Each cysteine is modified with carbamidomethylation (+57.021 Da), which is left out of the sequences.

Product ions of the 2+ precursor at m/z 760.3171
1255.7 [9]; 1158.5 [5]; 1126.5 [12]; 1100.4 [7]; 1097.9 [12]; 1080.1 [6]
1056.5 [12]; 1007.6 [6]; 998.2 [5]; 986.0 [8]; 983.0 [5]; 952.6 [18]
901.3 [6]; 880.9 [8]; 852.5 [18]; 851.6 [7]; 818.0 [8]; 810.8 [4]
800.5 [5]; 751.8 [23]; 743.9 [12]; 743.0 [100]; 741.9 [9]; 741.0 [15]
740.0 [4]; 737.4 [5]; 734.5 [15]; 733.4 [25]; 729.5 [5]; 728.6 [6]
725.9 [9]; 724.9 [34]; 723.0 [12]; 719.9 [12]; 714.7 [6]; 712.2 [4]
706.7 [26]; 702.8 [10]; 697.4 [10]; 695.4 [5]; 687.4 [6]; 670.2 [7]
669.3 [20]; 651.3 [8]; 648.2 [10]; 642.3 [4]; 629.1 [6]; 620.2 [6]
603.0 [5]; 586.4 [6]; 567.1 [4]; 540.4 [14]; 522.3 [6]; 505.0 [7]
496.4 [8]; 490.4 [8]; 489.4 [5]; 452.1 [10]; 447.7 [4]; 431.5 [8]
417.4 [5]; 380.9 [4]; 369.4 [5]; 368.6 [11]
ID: YTEAGM(ox)PEEDAYK
P(correct): 0.99
Mods: oxidation on M6; Molecular formula: C65H94N14O26S; Calculated monoisotopic mass: 1518.6184 Da; Bond coverage: 5 of 12; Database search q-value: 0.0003; Source protein: Ketol-acid reductoisomerase, chloroplastic (KP509_25G011700, A0A8T2RQ10); Residues: 340-352; Precursor neutral mass: 1518.620 Da; Stretches of unproven order: Y1-T2, A4-G5, P7-E9, D10-K13
Fragment matches: 496.4 (y4+), 522.3 (b5+), 651.3 (b6-H2O+), 669.3 (b6+), 670.2 (b6+ M+1), 737.4 (y6-NH3+), 851.6 (y7+), 1126.5 (y10+), 1255.7 (y11+)

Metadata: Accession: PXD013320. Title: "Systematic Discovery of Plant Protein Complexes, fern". The sample originates from Ceratopteris richardii. The sample: run type: fraction series; material: frond extract; extract: native extract, size exclusion chromatography. The enzyme used for digestion was trypsin. Source instrument: Orbitrap Fusion. Fragments were measured at unit resolution, so match them within 0.5 m/z.